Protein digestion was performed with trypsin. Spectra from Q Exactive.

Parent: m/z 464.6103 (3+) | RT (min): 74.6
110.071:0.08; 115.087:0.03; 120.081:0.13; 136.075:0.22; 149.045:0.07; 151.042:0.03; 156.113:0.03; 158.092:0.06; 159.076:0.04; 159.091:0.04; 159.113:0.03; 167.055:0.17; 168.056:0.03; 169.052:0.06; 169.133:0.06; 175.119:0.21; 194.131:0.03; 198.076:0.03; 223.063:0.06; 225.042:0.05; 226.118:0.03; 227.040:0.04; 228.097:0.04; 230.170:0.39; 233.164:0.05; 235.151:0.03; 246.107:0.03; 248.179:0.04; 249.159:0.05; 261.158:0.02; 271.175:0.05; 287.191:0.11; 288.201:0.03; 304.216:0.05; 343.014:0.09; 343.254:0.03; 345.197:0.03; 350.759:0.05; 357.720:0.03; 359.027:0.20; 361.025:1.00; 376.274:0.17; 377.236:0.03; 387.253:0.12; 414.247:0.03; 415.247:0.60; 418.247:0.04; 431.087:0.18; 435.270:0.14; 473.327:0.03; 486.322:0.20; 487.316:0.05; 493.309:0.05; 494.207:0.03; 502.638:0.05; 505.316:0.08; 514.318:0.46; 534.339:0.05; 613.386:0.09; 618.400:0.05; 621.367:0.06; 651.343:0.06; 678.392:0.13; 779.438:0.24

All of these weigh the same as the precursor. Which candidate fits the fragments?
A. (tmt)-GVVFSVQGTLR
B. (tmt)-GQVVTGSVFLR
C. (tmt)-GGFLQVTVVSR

Chosen: B ((tmt)-GQVVTGSVFLR). b and y ions matched to peaks: 3 for A, 11 for B and 2 for C.

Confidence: secure, 99%
Fragment assignments: y1 at 175.119; y2 at 288.201; y3 at 435.270; y4 at 534.339; y5 at 621.367; y6 at 678.392; y7 at 779.438; b1 at 287.191; b2 at 415.247; b3 at 514.318; b4 at 613.386; y1-NH3 at 158.092; y2-NH3 at 271.175; y3-NH3 at 418.247; a2 at 387.253; a3 at 486.322; TG internal at 159.076; TGS-H2O internal at 228.097; FL-CO internal at 233.164; TGS internal at 246.107; FL internal at 261.158; imm F at 120.081; tag ion at 230.170